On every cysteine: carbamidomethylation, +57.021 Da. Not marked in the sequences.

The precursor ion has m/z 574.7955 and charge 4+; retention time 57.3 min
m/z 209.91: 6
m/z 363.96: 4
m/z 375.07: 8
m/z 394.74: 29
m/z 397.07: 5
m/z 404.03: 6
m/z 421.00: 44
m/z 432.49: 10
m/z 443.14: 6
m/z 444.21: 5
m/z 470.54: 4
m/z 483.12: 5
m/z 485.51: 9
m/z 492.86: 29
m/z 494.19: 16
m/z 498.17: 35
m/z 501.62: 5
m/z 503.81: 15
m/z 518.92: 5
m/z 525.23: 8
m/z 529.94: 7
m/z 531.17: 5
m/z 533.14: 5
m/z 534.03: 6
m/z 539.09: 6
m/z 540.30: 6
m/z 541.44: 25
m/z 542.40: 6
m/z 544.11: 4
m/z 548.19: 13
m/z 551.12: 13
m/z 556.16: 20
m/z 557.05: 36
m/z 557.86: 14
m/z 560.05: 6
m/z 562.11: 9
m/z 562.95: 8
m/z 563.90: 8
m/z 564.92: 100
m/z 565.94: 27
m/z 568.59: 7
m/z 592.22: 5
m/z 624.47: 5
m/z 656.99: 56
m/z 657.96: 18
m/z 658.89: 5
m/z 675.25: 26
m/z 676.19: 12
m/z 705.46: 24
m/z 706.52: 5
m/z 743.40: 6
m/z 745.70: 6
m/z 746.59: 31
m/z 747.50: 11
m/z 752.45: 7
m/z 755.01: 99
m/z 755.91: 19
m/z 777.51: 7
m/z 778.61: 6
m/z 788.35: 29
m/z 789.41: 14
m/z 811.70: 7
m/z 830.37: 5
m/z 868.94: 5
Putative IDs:
- SRLEAFHIQTEPVIDYYSK, 0.99
Precursor error: -0.3 ppm; Explained intensity: 43%; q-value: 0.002; Measured neutral mass: 2295.153 Da; Residues whose order the peaks leave open: S1-H7, I8-E11, Y17-K19
Labelled peaks:
m/z 394.74: y6^2+
m/z 397.07: y3
m/z 421.00: b7^2+
m/z 492.86: y8^2+
m/z 503.81: b13^3+
m/z 557.05: y9^2+ or b5
m/z 656.99: b11^2+
m/z 675.25: y5
m/z 676.19: y5 iso1
m/z 705.46: b12^2+
m/z 755.01: b13^2+
m/z 788.35: y6
m/z 789.41: y6 iso1
m/z 868.94: b15^2+

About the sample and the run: Digestion of the proteins employed trypsin. Which fragmentation method? CID. Expect fragment mass errors of up to 0.5 m/z.